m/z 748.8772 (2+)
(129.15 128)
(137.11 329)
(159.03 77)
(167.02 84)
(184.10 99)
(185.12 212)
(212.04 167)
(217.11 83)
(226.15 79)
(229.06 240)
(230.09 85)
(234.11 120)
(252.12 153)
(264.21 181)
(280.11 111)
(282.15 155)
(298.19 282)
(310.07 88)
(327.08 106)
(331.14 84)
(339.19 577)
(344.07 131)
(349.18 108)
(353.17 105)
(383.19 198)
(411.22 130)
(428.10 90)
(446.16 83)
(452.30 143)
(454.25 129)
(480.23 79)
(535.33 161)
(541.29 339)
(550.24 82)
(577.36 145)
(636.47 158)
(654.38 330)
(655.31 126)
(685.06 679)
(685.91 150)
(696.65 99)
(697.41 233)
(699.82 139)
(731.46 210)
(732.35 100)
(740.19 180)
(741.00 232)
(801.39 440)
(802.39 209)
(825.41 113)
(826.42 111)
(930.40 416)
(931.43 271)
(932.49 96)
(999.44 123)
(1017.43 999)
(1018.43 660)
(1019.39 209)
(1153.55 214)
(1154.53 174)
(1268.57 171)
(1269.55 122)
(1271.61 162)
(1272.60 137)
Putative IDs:
#1 NNDK[+8.0142]SEFLSTAPR[+10.0083] [99%]
Elemental formula: C50[13C]12H99N13[15N]6O23
Monoisotopic mass: 1495.7386 Da
Error: +0.8 ppm
Matched intensity: 51%
Backbone bonds with an ion: 11 of 12
Protein's organism: Homo sapiens
Ions assigned:
167.02: y1-H2O
185.12: y1
212.04: b2-NH3
229.06: b2
264.21: y2-H2O
282.15: y2
327.08: b3-NH3
344.07: b3
353.17: y3
454.25: y4
480.23: b4
541.29: y5
550.24: b5-NH3
577.36: y10^2+
654.38: y6
655.31: y6 13C
801.39: y7
802.39: y7 13C
930.40: y8
931.43: y8 13C
999.44: y9-H2O
1017.43: y9
1018.43: y9 13C
1153.55: y10
1154.53: y10 13C
1268.57: y11
1269.55: y11 13C

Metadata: The specimen is from Homo sapiens. Instrument of acquisition: Orbitrap Fusion. Fragments were measured at unit resolution, so match them within 0.5 m/z.